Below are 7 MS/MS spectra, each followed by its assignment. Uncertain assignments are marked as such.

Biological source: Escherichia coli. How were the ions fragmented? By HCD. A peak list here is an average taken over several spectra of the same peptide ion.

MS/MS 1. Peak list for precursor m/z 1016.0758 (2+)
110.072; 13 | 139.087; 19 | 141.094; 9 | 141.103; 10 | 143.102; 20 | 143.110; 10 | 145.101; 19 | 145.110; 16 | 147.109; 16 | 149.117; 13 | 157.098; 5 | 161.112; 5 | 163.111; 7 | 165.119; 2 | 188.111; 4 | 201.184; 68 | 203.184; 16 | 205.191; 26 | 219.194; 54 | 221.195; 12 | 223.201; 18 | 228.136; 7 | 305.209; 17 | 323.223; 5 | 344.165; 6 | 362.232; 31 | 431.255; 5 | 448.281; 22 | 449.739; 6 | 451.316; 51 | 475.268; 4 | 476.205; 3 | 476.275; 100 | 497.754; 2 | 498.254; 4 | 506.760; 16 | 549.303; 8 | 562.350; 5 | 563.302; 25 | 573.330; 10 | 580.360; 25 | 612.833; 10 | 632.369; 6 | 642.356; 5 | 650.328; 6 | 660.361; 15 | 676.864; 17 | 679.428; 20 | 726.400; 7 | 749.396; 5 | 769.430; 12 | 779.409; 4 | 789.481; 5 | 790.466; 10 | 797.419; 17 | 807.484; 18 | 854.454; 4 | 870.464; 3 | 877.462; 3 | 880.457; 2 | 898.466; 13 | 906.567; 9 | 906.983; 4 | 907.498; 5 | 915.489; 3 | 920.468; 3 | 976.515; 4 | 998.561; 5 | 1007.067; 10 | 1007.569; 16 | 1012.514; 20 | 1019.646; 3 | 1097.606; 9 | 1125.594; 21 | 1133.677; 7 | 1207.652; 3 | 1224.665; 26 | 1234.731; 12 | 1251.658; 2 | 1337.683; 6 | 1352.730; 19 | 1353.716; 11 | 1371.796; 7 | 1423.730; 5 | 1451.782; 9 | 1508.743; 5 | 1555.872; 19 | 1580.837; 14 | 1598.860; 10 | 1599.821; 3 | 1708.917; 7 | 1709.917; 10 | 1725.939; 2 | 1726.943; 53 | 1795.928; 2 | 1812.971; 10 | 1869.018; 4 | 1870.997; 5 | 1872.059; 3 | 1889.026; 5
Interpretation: (itraq8)-GNPSHTNLVQVEK(itraq8)
Confidence: 99%
Calculated mass: 2030.1370 Da; Cleavages seen: 12 of 12
Assignments: 451.32 is y1, 580.36 is y2, 679.43 is y3, 807.48 is y4, 906.57 is y5, 1019.65 is y6, 1133.68 is y7, 1234.73 is y8, 1371.80 is y9, 1555.87 is y11, 362.23 is b1, 476.28 is b2, 573.33 is b3, 660.36 is b4, 797.42 is b5, 898.47 is b6, 449.74 is b6²⁺, 1012.51 is b7, 506.76 is b7²⁺, 1125.59 is b8, 563.30 is b8²⁺, 1224.67 is b9, 612.83 is b9²⁺, 1352.73 is b10, 676.86 is b10²⁺, 1451.78 is b11, 726.40 is b11²⁺, 1580.84 is b12, 562.35 is y2-H2O, 789.48 is y4-H2O, 790.47 is y4-NH3, 769.43 is y11-H2O²⁺, 642.36 is b4-H2O, 779.41 is b5-H2O, 880.46 is b6-H2O, 497.75 is b7-H2O²⁺, 498.25 is b7-NH3²⁺, 1207.65 is b9-NH3, 448.28 is a2, 632.37 is a4, 870.46 is a6, 1097.61 is a8, 1007.07 is precursor-H2O²⁺, 1007.57 is precursor-NH3²⁺, 228.14 is int. NL, 650.33 is int. PSHTNL, 110.07 is immonium H, 305.21 is tag ion, 1353.72 is b10+i

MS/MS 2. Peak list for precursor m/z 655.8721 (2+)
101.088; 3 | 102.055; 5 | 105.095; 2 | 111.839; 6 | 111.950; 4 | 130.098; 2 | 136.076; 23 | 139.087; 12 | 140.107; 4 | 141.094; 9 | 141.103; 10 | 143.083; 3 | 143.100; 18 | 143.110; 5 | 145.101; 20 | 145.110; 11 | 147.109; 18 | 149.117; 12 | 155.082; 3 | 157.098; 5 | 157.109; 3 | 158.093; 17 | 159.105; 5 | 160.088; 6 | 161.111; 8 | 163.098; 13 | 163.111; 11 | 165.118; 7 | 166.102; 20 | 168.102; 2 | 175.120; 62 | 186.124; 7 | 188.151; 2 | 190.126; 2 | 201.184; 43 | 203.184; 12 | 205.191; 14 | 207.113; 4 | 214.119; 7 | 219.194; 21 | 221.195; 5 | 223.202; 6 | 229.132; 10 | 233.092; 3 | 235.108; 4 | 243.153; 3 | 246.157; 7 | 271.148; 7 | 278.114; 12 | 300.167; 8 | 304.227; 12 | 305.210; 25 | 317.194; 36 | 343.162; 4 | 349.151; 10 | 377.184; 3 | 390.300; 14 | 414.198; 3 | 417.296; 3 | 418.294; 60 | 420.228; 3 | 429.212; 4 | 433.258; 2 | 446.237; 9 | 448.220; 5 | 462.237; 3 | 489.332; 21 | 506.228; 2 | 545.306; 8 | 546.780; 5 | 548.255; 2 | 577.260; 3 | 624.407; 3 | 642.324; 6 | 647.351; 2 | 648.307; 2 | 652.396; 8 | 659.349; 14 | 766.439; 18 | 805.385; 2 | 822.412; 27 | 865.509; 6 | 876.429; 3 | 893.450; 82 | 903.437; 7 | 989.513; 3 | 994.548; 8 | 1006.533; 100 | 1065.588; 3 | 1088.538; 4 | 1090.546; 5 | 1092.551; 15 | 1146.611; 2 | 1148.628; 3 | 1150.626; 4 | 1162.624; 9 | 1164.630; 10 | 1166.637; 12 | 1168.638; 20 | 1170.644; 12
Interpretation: (itraq8)-IAYNVEAAR
Confidence: 99%
Calculated mass: 1309.7297 Da; Cleavages seen: 8 of 8
Assignments: 175.12 is y1, 246.16 is y2, 317.19 is y3, 446.24 is y4, 545.31 is y5, 659.35 is y6, 822.41 is y7, 893.45 is y8, 418.29 is b1, 489.33 is b2, 652.40 is b3, 766.44 is b4, 865.51 is b5, 994.55 is b6, 1065.59 is b7, 157.11 is y1-H2O, 158.09 is y1-NH3, 229.13 is y2-NH3, 300.17 is y3-NH3, 429.21 is y4-NH3, 642.32 is y6-NH3, 805.39 is y7-NH3, 876.43 is y8-NH3, 390.30 is a1, 624.41 is a3, 143.08 is int. AA, 186.12 is int. NV-CO, 207.11 is int. AY-CO, 214.12 is int. NV, 235.11 is int. AY, 278.11 is int. YN, 343.16 is int. NVE, 349.15 is int. AYN, 377.18 is int. YNV, 414.20 is int. NVEA, 448.22 is int. AYNV, 506.23 is int. YNVE, 102.06 is immonium E, 136.08 is immonium Y, 305.21 is tag ion

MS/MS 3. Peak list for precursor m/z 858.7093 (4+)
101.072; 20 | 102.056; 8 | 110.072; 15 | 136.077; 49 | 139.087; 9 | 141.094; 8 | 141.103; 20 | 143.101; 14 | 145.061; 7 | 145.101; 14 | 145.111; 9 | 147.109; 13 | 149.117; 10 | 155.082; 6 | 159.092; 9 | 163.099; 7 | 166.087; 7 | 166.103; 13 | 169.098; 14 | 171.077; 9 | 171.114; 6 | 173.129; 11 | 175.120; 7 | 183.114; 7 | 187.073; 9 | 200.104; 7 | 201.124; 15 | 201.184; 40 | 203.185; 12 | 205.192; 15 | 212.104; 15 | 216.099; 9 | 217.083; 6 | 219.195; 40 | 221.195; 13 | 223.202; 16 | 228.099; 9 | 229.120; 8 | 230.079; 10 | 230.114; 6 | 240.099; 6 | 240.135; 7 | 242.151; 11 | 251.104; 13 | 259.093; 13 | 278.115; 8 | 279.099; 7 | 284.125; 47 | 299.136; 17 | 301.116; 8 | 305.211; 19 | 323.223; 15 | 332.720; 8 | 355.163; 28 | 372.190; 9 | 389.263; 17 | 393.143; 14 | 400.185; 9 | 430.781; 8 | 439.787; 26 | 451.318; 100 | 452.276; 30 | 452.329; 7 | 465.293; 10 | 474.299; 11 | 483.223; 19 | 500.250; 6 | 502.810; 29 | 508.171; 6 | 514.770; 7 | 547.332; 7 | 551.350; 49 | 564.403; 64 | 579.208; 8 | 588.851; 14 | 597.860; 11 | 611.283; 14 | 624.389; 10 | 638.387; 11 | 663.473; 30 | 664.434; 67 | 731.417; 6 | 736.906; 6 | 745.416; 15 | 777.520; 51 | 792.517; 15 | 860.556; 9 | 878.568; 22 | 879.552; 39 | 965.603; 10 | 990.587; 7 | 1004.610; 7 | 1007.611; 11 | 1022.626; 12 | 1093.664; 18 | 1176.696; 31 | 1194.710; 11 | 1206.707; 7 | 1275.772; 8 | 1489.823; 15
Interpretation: (itraq8)-FVLLTSGATVADYNDAPADAQQSEVLK(itraq8)
Confidence: 99%
Calculated mass: 3430.8081 Da; Cleavages seen: 16 of 26
Assignments: 451.32 is y1, 564.40 is y2, 663.47 is y3, 792.52 is y4, 879.55 is y5, 1007.61 is y6, 1206.71 is y8, 1489.82 is y11, 745.42 is y11²⁺, 551.35 is b2, 664.43 is b3, 777.52 is b4, 878.57 is b5, 965.60 is b6, 1022.63 is b7, 1093.66 is b8, 1194.71 is b9, 990.59 is y6-NH3, 736.91 is y11-NH3²⁺, 860.56 is b5-H2O, 1004.61 is b7-H2O, 1176.70 is b9-H2O, 1275.77 is b10-H2O, 141.10 is int. AP-CO, 145.06 is int. SG, 169.10 is int. AP, 171.11 is int. VA, 173.13 is int. TV-CO, 183.11 is int. TV-H2O, 187.07 is int. AD, 200.10 is int. AQ, 201.12 is int. TV, 212.10 is int. GAT-H2O, 216.10 is int. QS, 217.08 is int. SE, 229.12 is int. EV, 230.08 is int. ND, 230.11 is int. GAT, 240.14 is int. APA, 251.10 is int. DY-CO, 278.12 is int. YN, 279.10 is int. DY, 284.13 is int. DAP, 301.12 is int. NDA, 355.16 is int. DAPA, 393.14 is int. DYN, 483.22 is int. PADAQ, 508.17 is int. DYND, 611.28 is int. PADAQQ, 101.07 is immonium Q, 102.06 is immonium E, 136.08 is immonium Y, 305.21 is tag ion, 452.33 is y1+i

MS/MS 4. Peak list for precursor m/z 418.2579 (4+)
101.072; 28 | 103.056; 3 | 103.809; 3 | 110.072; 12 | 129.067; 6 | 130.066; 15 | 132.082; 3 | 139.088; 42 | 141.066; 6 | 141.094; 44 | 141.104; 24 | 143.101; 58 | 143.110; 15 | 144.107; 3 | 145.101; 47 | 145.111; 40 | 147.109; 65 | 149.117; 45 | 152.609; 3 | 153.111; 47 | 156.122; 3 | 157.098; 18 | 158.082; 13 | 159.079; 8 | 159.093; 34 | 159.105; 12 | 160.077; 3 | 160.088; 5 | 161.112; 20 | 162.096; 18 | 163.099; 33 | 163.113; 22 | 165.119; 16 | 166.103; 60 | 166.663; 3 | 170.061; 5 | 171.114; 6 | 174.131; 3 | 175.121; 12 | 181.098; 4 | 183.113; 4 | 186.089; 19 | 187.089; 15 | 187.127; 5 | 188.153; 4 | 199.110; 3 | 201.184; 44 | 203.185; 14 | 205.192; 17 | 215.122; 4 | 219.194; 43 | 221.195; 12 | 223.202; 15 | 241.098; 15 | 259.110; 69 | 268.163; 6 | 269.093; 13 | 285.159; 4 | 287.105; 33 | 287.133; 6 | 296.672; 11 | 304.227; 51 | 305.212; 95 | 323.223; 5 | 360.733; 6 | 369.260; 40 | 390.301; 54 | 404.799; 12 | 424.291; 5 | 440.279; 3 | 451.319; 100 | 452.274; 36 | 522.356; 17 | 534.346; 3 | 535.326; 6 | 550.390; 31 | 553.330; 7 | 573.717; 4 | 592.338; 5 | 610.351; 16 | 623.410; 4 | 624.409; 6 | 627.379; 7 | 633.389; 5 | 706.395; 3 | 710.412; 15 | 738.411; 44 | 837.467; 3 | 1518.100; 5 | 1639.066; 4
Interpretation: (itraq8)-FTGQVLPTAK(itraq8)
Confidence: 90%
Calculated mass: 1669.0024 Da; Cleavages seen: 7 of 9
Assignments: 451.32 is y1, 522.36 is y2, 623.41 is y3, 360.73 is y4²⁺, 553.33 is b2, 610.35 is b3, 738.41 is b4, 535.33 is b2-H2O, 592.34 is b3-H2O, 424.29 is a1, 710.41 is a4, 101.07 is immonium Q, 305.21 is tag ion

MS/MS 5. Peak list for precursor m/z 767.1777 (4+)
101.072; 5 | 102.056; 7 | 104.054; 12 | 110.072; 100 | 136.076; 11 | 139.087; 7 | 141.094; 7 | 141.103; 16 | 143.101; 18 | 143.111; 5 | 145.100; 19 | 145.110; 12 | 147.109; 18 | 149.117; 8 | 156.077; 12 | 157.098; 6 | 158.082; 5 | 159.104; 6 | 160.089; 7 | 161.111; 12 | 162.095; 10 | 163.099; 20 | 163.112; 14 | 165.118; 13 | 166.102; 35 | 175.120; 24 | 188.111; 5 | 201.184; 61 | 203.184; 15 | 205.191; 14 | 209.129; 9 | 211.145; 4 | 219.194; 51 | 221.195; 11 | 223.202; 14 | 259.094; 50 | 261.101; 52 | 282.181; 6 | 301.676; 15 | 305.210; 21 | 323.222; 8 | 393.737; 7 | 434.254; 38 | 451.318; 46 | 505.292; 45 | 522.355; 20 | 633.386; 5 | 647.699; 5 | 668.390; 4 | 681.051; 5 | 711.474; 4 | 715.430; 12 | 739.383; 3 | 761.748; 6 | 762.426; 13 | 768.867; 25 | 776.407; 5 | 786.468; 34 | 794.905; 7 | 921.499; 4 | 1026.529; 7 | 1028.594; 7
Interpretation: (itraq8)-EAPLAIELDHDK(itraq8)VMNMQAK(itraq8)
Confidence: 99%
Calculated mass: 3064.6817 Da; Cleavages seen: 10 of 18
Assignments: 451.32 is y1, 522.36 is y2, 1026.53 is y6, 434.25 is b1, 505.29 is b2, 715.43 is b4, 786.47 is b5, 1028.59 is b7, 647.70 is b12³⁺, 762.43 is b15³⁺, 633.39 is y3-NH3, 282.18 is int. APL, 101.07 is immonium Q, 102.06 is immonium E, 104.05 is immonium M, 110.07 is immonium H, 305.21 is tag ion

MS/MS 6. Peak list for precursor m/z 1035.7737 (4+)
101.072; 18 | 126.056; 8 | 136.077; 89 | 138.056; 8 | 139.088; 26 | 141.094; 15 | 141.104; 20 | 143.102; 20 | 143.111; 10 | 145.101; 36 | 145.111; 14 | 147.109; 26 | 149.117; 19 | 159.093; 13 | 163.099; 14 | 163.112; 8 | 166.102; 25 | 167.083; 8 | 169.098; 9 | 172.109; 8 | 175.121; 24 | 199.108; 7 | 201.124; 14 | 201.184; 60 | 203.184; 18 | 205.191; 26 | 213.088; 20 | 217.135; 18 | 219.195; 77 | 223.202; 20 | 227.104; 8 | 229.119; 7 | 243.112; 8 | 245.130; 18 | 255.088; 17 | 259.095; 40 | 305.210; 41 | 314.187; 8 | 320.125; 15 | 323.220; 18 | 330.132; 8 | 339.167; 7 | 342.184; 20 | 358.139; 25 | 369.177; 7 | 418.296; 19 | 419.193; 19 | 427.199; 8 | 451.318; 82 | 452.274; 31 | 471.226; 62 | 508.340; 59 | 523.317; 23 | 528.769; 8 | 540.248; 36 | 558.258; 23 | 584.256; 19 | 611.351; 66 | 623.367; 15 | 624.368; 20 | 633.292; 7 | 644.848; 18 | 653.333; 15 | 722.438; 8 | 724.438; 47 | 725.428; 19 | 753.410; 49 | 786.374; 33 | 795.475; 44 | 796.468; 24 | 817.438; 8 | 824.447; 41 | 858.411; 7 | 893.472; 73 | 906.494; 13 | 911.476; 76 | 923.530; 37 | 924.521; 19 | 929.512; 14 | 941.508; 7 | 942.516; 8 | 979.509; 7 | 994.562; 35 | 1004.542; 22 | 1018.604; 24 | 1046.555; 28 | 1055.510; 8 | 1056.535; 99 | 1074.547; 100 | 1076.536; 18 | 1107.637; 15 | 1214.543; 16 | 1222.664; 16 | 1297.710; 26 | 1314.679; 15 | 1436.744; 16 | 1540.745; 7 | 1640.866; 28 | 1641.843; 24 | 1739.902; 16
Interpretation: (itraq8)-FATEASYPPFESIDANN(deam)QIVGFDVDLAQALC(cam)K(itraq8)
Confidence: 50%
Other candidates: (itraq8)-FATEASYPPFESIDAN(deam)NQIVGFDVDLAQALC(cam)K(itraq8), probability 50%
The fragments leave the site open.
Assignments for the first candidate: 451.32 is y1, 611.35 is y2, 724.44 is y3, 795.48 is y4, 923.53 is y5, 994.56 is y6, 1107.64 is y7, 1222.66 is y8, 1436.74 is y10, 1640.87 is y12, 1739.90 is y13, 452.27 is b1, 523.32 is b2, 624.37 is b3, 753.41 is b4, 824.45 is b5, 911.48 is b6, 1074.55 is b7, 906.49 is y5-NH3, 893.47 is b6-H2O, 1056.54 is b7-H2O, 1046.56 is a7, 201.12 is int. SI, 217.14 is int. PF-CO, 229.12 is int. ID, 245.13 is int. PF, 320.13 is int. GFD, 330.13 is int. DVD, 342.18 is int. PPF, 358.14 is int. NN(deam)Q, 419.19 is int. ASYP, 471.23 is int. PPFE, 558.26 is int. PPFES, 101.07 is immonium Q, 136.08 is immonium Y, 305.21 is tag ion, 796.47 is y4+i, 924.52 is y5+i, 1641.84 is y12+i

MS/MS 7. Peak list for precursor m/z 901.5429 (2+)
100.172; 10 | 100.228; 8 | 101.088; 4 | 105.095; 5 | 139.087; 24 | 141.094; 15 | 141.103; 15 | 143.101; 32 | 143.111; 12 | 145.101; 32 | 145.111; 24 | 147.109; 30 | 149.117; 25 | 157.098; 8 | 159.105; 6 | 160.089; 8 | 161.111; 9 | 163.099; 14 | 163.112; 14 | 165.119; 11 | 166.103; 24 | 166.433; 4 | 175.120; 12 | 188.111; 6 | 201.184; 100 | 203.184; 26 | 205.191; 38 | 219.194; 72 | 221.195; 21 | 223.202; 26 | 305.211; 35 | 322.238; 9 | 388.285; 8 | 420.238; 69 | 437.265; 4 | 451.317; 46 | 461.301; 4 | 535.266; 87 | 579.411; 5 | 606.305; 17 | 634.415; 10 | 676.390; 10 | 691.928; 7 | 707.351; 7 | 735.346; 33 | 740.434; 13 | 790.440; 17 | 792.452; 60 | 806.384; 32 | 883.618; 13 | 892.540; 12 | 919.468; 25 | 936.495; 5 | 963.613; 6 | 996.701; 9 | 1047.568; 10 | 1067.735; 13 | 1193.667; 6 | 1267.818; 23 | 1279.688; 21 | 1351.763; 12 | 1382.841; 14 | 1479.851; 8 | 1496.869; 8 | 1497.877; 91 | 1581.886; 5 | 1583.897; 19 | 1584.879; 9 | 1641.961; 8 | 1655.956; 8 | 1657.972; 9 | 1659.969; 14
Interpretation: (itraq8)-DDAEALK(itraq8)K(itraq8)
Confidence: 99%
Calculated mass: 1801.0713 Da; Cleavages seen: 7 of 7
Assignments: 451.32 is y1, 883.62 is y2, 996.70 is y3, 1067.74 is y4, 1267.82 is y6, 634.42 is y6²⁺, 1382.84 is y7, 691.93 is y7²⁺, 420.24 is b1, 535.27 is b2, 606.31 is b3, 735.35 is b4, 806.38 is b5, 919.47 is b6, 1351.76 is b7, 676.39 is b7²⁺, 707.35 is a4, 892.54 is precursor-H2O²⁺, 305.21 is tag ion